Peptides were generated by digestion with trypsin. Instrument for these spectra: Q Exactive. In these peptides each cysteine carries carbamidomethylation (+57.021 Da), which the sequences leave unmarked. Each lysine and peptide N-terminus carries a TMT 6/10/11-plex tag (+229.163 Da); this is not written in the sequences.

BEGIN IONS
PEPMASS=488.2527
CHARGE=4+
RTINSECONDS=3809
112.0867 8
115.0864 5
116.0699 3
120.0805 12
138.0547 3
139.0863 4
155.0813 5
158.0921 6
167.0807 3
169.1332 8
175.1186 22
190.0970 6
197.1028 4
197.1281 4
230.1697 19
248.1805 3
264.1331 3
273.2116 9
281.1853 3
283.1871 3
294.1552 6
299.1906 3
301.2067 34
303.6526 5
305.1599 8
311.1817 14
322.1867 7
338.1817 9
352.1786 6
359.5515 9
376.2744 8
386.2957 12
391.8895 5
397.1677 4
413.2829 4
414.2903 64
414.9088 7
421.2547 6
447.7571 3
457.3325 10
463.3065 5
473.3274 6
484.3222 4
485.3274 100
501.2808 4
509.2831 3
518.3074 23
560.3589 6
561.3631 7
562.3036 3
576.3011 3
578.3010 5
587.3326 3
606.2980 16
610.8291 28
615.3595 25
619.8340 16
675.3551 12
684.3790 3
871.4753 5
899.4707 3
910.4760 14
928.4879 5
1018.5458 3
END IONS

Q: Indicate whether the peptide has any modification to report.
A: Yes. Reportable: oxidation on M4 and phosphorylation on S10.

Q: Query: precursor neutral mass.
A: 1948.982 Da, which is the difference m/z − 1.00728 multiplied by 4.

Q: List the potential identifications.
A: ALAM(ox)PGRPES(ph)PPVFR (confidence 0.99)

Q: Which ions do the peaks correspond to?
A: immonium R-NH3 = 112.0867, immonium F = 120.0805, internal-PG = 155.0813, y1-NH3 = 158.0921, internal-PV-CO = 169.1332, y1 = 175.1186, internal-PV = 197.1281, tag ion = 230.1697, a1 = 273.2116, b1 = 301.2067, y2-NH3 = 305.1599, internal-PGR = 311.1817, y2 = 322.1867, a2 = 386.2957, b2 = 414.2903, y3 = 421.2547, a3 = 457.3325, b3 = 485.3274, y4-NH3 = 501.2808, y4 = 518.3074, y10-H3PO4^2+ = 562.3036, b9-NH3^2+ = 576.3011, y11-H3PO4^2+ = 610.8291, y5 = 615.3595, y6-H3PO4 = 684.3790, y8-H3PO4 = 910.4760

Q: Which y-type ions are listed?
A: y1, y2, y3, y4 and y5.

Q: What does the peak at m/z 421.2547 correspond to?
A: The ion at m/z 421.2547 is y3, corresponding to the last 3 residues (VFR), charge 1+.

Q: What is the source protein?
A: KN motif and ankyrin repeat domain-containing protein 2 (KANK2, Q63ZY3), residues 366 to 380.